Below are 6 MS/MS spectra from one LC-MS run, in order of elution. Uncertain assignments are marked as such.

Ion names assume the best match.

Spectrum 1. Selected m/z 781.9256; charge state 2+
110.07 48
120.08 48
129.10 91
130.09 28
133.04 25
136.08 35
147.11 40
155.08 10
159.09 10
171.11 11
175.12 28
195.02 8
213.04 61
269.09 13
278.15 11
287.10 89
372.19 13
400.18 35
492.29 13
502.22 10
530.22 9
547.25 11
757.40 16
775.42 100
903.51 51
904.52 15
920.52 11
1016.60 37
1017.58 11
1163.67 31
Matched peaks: y1 +K = 147.11, y7 = 775.42, y8 +K = 903.51, y9 +L = 1016.60, y10 +F = 1163.67, b3 +N[Deamidated]GN = 287.10, b4 +L = 400.18, b5 +F = 547.25, y1-H2O = 129.10, y1-NH3 = 130.09, y7-H2O = 757.40, b3-H2O = 269.09, b5-NH3 = 530.22, a4 = 372.19, imm(F) = 120.08
First choice: N[Deamidated]GNLFLKPTLTSEK - fair; NGN[Deamidated]LFLKPTLTSEK - speculative
The doubt is over which residue is modified.

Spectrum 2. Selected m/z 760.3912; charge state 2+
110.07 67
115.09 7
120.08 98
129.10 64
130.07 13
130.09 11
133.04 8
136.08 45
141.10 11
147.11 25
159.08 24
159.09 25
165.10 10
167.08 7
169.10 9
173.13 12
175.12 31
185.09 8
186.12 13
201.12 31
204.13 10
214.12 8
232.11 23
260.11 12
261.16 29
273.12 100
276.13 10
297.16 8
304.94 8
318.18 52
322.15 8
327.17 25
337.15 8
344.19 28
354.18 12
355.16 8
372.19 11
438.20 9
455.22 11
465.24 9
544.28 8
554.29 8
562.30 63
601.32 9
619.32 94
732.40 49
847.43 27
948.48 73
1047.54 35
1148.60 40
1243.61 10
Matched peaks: no ion series assigned
First choice: unassigned

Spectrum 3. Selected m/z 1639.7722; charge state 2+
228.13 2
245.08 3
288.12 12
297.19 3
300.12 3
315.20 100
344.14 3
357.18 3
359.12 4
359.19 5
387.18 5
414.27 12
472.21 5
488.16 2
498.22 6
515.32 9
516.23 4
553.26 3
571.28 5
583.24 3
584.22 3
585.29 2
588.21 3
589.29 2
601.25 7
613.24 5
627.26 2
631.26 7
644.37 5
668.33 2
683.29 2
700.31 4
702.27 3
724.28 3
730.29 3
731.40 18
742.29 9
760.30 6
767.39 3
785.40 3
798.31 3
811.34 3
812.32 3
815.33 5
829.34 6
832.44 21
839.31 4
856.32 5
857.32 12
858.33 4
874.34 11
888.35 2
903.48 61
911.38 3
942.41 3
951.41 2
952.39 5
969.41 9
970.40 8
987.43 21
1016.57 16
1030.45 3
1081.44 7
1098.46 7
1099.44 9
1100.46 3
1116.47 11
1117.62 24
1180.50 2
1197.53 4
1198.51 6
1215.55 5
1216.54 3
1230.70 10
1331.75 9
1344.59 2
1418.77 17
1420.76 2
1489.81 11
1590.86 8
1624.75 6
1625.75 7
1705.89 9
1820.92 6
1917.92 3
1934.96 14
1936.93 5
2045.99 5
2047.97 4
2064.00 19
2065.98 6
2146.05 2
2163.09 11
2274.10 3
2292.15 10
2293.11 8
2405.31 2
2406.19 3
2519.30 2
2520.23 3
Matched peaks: no ion series assigned
First choice: unassigned

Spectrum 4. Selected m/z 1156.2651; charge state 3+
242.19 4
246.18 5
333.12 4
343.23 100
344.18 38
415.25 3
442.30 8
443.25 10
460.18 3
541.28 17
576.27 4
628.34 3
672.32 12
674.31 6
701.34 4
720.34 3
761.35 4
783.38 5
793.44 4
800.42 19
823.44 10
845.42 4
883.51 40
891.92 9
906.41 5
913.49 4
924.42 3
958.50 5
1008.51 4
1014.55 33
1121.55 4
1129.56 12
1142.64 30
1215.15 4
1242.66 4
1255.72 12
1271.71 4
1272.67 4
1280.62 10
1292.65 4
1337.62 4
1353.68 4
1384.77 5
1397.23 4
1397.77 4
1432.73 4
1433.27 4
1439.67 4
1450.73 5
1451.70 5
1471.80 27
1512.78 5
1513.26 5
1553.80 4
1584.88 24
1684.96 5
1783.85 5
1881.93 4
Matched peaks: y2 +VK = 246.18, y3 +P = 343.23, y4 +V = 442.30, y8 = 883.51, y9 +M = 1014.55, y10 +K = 1142.64, y11 +I = 1255.72, y12 +E = 1384.77, y13 +S = 1471.80, y14 +I = 1584.88, y22^2 = 1215.15, y23^2 +L = 1271.71, b3 +TLE = 344.18, b4 +V = 443.25, b6 +C[Carbamidomethyl]A = 674.31, b7 +S = 761.35, b8 +Y = 924.42, b11 +LKD = 1280.62, b12 +G = 1337.62, b13 +I = 1450.73, b16^2 +SNM = 891.92, b17 +V = 1881.93, b8-H2O = 906.41, b13-H2O = 1432.73, a4 = 415.25, int LK = 242.19, int SNM = 333.12, int PTGWV = 541.28
First choice: TLEVC[Carbamidomethyl]ASYLKDGISNMVISEIKMPTGWVPVK as its M+1 isotope - tentative; TLEVC[Carbamidomethyl]ASYLKDGISN[Deamidated]MVISEIKMPTGWVPVK - speculative
Deamidation and a 13C precursor both add about 1 Da.

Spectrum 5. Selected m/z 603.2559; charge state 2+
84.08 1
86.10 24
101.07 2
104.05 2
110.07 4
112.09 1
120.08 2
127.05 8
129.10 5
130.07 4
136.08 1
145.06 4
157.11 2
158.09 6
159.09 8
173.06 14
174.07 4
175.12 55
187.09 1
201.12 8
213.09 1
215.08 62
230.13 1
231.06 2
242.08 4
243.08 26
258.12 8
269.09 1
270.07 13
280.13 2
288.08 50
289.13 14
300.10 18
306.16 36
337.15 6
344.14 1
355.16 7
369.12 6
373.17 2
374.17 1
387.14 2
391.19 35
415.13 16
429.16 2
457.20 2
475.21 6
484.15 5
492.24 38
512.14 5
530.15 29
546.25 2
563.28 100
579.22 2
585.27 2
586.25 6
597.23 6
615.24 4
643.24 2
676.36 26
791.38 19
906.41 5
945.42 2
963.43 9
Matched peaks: y1 +R = 175.12, y2 +M = 306.16, y3 +W = 492.24, y4 +A = 563.28, y5 +I = 676.36, y6 +D = 791.38, y7 +D = 906.41, y8 +G = 963.43, b2 +C[Pyro-carbamidomethyl]V = 243.08, b3 +G = 300.10, b4 +D = 415.13, b5 +D = 530.15, b6 +I = 643.24, y1-H2O = 157.11, y1-NH3 = 158.09, y2-NH3 = 289.13, y3-NH3 = 475.21, y4-NH3 = 546.25, y8-H2O = 945.42, b5-H2O = 512.14, a2 = 215.08, a6 = 615.24, int GD-CO = 145.06, int GD = 173.06, int DD = 231.06, int AW = 258.12, int GDD = 288.08, int DDI = 344.14, imm(L/I) = 86.10, imm(M) = 104.05, imm(R-NH3) = 112.09, imm(W) = 159.09
First choice: C[Pyro-carbamidomethyl]VGDDIAWMR - fair

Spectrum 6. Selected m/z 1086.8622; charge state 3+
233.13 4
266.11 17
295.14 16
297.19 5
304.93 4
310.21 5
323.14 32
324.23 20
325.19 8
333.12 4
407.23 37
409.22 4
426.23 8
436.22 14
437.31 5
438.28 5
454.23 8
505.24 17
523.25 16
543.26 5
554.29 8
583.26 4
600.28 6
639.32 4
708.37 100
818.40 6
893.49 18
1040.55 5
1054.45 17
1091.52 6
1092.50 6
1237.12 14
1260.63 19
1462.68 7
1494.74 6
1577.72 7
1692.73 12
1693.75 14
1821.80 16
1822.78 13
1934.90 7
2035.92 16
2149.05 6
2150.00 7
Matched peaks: y3 +PYK = 407.23, y4 +F = 554.29, y6 +PG = 708.37, y14 = 1693.75, y15 +E = 1822.78, y18 +LTL = 2150.00, y21^2 +PLL = 1237.12, b5 = 454.23, b3-H2O = 266.11, b4-H2O = 323.14, b5-H2O = 436.22, b6-H2O = 523.25, a5 = 426.23, int PLL = 324.23, int NPL = 325.19, int SMN = 333.12, int PLLL = 437.31, int PGLSMN = 600.28
First choice: EGPGLSMNPLLLTLEDDSDGYFK[Carboxymethyl]PGFPYK - speculative

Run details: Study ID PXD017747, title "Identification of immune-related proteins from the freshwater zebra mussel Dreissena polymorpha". Organism: Dreissena polymorpha. Digestion: trypsin. Acquisition was done on Q Exactive HF.